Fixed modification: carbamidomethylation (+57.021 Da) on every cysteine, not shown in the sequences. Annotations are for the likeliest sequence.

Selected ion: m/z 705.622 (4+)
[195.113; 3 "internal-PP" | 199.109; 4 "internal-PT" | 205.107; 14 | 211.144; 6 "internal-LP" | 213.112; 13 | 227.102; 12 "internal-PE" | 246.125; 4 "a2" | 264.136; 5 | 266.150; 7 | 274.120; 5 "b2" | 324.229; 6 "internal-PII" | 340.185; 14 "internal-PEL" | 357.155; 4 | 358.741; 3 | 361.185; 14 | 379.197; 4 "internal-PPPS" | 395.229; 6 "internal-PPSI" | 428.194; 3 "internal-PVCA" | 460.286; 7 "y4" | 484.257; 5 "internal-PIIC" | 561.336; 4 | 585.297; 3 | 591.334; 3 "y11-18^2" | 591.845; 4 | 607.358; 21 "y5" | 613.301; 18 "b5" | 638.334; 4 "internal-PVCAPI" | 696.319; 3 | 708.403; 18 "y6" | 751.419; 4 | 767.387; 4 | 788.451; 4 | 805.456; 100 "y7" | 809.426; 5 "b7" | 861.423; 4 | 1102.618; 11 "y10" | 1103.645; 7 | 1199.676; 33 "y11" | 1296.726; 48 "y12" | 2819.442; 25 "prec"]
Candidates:
- WSPELPVCAPIICPPPSIPTFATLR | very likely, 90%
Mods: only the fixed ones | Formula: C131H203N31O34S2 | Calculated monoisotopic mass: 2818.4550 Da | Explained intensity: 79% | Species: Homo sapiens | Precursor neutral mass: 2818.459 Da | Order taken from the database: W1-S2, P3-L5, P6-V7, C8-C13, P16-I18, A22-R25

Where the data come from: The sample under study is from Homo sapiens. Sample details: material: cerebrospinal fluid. The digestion used trypsin. MS used: Q Exactive. Fragment m/z values are singly charged equivalents where a charge could be assigned, and as recorded otherwise.